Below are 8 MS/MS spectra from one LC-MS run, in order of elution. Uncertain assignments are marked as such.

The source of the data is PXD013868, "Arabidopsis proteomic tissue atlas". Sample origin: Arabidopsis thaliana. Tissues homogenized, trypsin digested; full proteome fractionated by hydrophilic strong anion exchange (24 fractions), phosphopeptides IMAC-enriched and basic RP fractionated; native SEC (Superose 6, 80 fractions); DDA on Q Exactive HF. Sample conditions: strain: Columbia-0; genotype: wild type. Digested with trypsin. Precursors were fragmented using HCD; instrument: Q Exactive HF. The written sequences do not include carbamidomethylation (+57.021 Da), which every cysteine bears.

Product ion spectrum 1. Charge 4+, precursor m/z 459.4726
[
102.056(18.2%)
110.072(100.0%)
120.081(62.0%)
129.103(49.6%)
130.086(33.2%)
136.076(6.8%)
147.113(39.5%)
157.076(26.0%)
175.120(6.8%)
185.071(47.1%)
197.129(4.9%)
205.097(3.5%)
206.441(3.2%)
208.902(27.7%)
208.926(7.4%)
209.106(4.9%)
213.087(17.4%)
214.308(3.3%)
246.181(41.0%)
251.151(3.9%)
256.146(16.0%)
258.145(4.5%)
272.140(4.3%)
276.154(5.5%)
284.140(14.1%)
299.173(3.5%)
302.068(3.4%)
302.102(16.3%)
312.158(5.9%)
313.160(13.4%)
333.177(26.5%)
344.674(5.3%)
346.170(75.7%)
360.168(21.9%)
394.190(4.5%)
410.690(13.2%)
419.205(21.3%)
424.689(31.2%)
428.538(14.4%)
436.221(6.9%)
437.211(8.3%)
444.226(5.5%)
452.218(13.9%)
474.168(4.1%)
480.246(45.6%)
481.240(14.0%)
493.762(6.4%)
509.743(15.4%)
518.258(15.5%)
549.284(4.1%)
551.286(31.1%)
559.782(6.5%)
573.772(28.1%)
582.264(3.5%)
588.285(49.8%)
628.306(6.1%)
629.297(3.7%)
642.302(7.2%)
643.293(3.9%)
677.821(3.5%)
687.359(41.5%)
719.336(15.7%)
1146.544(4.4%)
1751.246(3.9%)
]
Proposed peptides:
1) FDRYHELGQHAFGEK via the M+1 peak, probability 99%
Mods: none
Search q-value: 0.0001
Order not fixed by the main ion series: F1-R3
Annotation:
* 147.113 = y1
* 276.154 = y2
* 333.177 = y3
* 480.246 = y4
* 551.286 = y5
* 344.674 = y6(2+)
* 437.211 = y8(2+)
* 493.762 = y9(2+)
* 419.205 = b3
* 582.264 = b4
* 719.336 = b5
* 360.168 = b5(2+)
* 424.689 = b6(2+)
* 509.743 = b8(2+)
* 1146.544 = b9
* 573.772 = b9(2+)
* 642.302 = b10(2+)
* 428.538 = b10(3+)
* 677.821 = b11(2+)
* 452.218 = b11(3+)
* 129.103 = y1-H2O
* 130.086 = y1-NH3
* 258.145 = y2-H2O
* 205.097 = internal-FG
* 209.106 = internal-HA
* 299.173 = internal-LGQ
* 102.056 = imm E
* 110.072 = imm H
* 120.081 = imm F
* 136.076 = imm Y

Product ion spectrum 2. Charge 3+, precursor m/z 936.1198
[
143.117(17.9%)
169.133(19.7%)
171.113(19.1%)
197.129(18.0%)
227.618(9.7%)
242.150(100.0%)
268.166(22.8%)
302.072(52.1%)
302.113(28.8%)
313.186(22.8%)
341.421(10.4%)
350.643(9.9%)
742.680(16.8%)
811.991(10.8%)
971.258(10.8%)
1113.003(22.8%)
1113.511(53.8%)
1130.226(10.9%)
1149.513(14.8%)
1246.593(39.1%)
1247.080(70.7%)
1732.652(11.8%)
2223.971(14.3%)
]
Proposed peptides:
1) AVAAPVAPPSADSAEDREQLAESYGFR via the M+2 peak, probability 45%
2) AVAAPVAPPSADSAEDREQ(deam)LAESYGFR via the M+1 peak, probability 15%
The 1 Da shift has two readings: isotope or deamidation.
Annotation (top candidate):
* 1113.003 = y20(2+)
* 1246.593 = y23(2+)
* 171.113 = b2
* 242.150 = b3
* 313.186 = b4
* 143.117 = a2
* 268.166 = internal-APV
* 1113.511 = y20(2+)+i

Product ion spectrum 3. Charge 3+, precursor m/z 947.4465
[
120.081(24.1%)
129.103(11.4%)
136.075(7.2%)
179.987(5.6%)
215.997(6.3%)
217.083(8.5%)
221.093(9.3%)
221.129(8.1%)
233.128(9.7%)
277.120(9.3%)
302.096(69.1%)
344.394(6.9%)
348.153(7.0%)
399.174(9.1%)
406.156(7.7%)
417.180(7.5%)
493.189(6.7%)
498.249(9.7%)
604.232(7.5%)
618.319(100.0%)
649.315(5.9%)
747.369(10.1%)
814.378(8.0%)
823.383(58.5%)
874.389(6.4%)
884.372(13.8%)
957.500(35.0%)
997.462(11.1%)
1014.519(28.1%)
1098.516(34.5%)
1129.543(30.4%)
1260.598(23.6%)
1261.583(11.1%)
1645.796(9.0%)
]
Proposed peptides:
1) SEFEELEAKPTM(ox)AVMDGPLEPSSTAR via the M+2 peak, probability 80%
2) SEFEELEAKPTMAVM(ox)DGPLEPSSTAR via the M+2 peak, probability 5%
Same sequence; the site is what is uncertain.
Annotation (top candidate):
* 618.319 = y6
* 747.369 = y7
* 957.500 = y9
* 1014.519 = y10
* 1129.543 = y11
* 1260.598 = y12
* 217.083 = b2
* 493.189 = b4
* 1261.583 = b11
* 604.232 = b5-H2O
* 277.120 = internal-EF
* 417.180 = internal-PTM(ox)A
* 120.081 = imm F

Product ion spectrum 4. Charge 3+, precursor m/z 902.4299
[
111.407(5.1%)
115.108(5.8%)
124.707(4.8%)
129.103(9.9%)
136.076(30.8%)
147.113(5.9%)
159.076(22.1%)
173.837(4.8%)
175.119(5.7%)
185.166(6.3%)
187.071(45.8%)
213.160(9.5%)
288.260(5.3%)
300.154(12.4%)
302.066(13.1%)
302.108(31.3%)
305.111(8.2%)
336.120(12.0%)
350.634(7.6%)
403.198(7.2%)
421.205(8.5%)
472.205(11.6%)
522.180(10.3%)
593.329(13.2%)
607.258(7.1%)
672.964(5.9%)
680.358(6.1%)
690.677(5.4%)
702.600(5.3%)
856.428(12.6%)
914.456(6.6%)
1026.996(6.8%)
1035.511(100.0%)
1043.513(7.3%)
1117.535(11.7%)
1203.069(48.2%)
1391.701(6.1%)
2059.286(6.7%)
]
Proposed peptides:
1) DALN(deam)GYPFNGRPCVVEYASPYSVK via the M+1 peak, probability 90%
Mods: deamidation on N4
Order not fixed by the main ion series: D1-A2, N4-G5, P7-N9, G10-V15, Y17-A18, P20-V23
Annotation:
* 147.113 = y1
* 593.329 = y5
* 680.358 = y6
* 914.456 = y8
* 1043.513 = y9
* 856.428 = y15(2+)
* 1035.511 = y18(2+)
* 1203.069 = y21(2+)
* 187.071 = b2
* 300.154 = b3
* 472.205 = b5
* 129.103 = y1-H2O
* 1026.996 = y18-NH3(2+)
* 159.076 = a2
* 336.120 = internal-N(deam)GY
* 136.076 = imm Y

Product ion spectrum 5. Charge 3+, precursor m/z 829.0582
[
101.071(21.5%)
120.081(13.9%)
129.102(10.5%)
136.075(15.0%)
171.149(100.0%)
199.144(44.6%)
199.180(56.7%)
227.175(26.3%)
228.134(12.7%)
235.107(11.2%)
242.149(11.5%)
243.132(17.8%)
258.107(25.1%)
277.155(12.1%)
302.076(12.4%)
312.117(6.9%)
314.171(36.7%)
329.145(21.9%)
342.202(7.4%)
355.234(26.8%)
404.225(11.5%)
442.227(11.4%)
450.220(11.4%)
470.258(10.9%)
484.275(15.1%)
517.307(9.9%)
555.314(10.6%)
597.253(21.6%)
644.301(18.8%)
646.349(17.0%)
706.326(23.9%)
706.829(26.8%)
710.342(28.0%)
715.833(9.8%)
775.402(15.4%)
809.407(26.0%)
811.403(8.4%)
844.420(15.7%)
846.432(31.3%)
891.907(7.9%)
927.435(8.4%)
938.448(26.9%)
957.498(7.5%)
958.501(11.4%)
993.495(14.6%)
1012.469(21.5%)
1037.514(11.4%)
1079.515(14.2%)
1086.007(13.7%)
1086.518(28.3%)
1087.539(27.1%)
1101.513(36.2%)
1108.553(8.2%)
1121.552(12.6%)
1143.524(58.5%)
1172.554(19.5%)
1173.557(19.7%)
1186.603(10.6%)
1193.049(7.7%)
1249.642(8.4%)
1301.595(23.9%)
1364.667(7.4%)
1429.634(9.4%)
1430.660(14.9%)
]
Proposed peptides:
1) VVDFGNACWADKQFAEEIQTR via the M+1 peak, probability 99%
Mods: only the fixed ones
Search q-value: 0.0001
Order not fixed by the main ion series: G5-C8, W9-A10, Q19-R21
Annotation:
* 404.225 = y3
* 517.307 = y4
* 646.349 = y5
* 775.402 = y6
* 846.432 = y7
* 993.495 = y8
* 1121.552 = y9
* 1249.642 = y10
* 1364.667 = y11
* 811.403 = y13(2+)
* 1012.469 = y17(2+)
* 1086.007 = y18(2+)
* 1143.524 = y19(2+)
* 1193.049 = y20(2+)
* 199.144 = b2
* 314.171 = b3
* 171.149 = a2
* 101.071 = imm Q
* 120.081 = imm F

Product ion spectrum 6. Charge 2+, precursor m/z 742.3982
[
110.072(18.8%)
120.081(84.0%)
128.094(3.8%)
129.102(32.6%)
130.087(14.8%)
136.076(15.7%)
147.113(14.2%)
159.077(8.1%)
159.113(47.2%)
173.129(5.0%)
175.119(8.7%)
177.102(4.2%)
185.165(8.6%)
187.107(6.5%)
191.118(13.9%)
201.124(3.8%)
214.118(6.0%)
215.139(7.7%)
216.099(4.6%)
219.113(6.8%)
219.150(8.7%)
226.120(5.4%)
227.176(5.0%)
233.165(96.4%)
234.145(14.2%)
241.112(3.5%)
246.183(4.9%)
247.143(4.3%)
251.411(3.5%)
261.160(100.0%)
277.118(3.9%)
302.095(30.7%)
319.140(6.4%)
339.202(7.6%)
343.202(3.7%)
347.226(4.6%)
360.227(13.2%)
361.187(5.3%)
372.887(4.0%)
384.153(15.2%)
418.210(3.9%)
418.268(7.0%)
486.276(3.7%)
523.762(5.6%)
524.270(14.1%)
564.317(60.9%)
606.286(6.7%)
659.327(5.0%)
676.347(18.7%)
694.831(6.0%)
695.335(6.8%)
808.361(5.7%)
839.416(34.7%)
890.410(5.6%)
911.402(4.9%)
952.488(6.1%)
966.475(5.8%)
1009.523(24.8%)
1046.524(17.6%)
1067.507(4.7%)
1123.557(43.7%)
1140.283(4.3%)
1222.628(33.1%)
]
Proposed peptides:
1) LFVNGLYEEALSK via the M+1 peak, probability 99%
Mods: none
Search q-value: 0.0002
Order not fixed by the main ion series: L1-F2
Annotation:
* 147.113 = y1
* 234.145 = y2
* 347.226 = y3
* 418.268 = y4
* 676.347 = y6
* 839.416 = y7
* 952.488 = y8
* 1009.523 = y9
* 1123.557 = y10
* 1222.628 = y11
* 261.160 = b2
* 360.227 = b3
* 129.102 = y1-H2O
* 130.087 = y1-NH3
* 659.327 = y6-NH3
* 233.165 = a2
* 173.129 = internal-LS-CO
* 201.124 = internal-LS
* 214.118 = internal-VN
* 219.150 = internal-FV-CO
* 247.143 = internal-FV
* 361.187 = internal-FVN
* 418.210 = internal-FVNG
* 120.081 = imm F
* 136.076 = imm Y

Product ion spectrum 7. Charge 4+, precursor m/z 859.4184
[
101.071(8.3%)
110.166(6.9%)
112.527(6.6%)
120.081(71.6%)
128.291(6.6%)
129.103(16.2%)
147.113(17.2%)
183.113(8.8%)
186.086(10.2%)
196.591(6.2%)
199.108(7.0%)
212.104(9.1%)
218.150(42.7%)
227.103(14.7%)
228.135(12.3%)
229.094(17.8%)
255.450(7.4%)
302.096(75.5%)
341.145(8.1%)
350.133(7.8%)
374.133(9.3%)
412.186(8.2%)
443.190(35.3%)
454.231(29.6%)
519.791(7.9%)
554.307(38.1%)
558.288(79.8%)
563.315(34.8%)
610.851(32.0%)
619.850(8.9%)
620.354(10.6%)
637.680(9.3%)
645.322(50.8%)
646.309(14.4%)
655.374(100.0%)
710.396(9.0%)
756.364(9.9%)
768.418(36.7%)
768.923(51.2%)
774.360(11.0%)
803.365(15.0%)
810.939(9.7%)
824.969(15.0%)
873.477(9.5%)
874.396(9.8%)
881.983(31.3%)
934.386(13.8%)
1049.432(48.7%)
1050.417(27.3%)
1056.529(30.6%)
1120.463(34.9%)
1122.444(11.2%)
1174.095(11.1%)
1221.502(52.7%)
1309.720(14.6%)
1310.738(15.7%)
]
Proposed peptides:
1) RLVGFHGTGLSIAPEINFSDVTADCESPNEAK via the M+3 peak, probability 98%
Mods: only the fixed ones
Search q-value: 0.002
Order not fixed by the main ion series: R1-H6, G7-L10, P14-E15, F18-D20, P28-E30
Annotation:
* 147.113 = y1
* 218.150 = y2
* 558.288 = y5
* 645.322 = y6
* 774.360 = y7
* 934.386 = y8
* 1049.432 = y9
* 1120.463 = y10
* 1221.502 = y11
* 710.396 = b6
* 519.791 = b10(2+)
* 563.315 = b11(2+)
* 619.850 = b12(2+)
* 1309.720 = b13
* 655.374 = b13(2+)
* 768.418 = b15(2+)
* 824.969 = b16(2+)
* 881.983 = b17(2+)
* 1056.529 = b20(2+)
* 129.103 = y1-H2O
* 756.364 = y7-H2O
* 554.307 = b11-H2O(2+)
* 610.851 = b12-H2O(2+)
* 873.477 = b17-NH3(2+)
* 199.108 = internal-PE-CO
* 212.104 = internal-PN
* 227.103 = internal-PE
* 228.135 = internal-IN
* 341.145 = internal-PNE
* 350.133 = internal-FSD
* 454.231 = internal-PEIN
* 120.081 = imm F
* 620.354 = b12(2+)+i
* 768.923 = b15(2+)+i

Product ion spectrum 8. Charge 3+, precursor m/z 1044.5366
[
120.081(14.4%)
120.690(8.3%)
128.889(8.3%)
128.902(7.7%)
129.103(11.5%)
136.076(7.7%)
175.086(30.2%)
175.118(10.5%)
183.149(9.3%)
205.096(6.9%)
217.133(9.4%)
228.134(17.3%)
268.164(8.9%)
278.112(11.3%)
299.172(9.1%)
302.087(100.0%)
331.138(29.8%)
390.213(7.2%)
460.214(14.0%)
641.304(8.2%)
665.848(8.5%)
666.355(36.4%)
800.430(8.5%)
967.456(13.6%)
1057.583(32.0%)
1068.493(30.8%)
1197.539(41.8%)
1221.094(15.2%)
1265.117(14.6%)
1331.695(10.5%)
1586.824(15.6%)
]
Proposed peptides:
1) NYSLKPLIGAPFGSLFQVETGEDGSFLSR via the M+2 peak, probability 60%
Annotation:
* 175.118 = y1
* 666.355 = y6
* 967.456 = y9
* 1068.493 = y10
* 1197.539 = y11
* 278.112 = b2
* 460.214 = b4-H2O
* 120.081 = imm F
* 136.076 = imm Y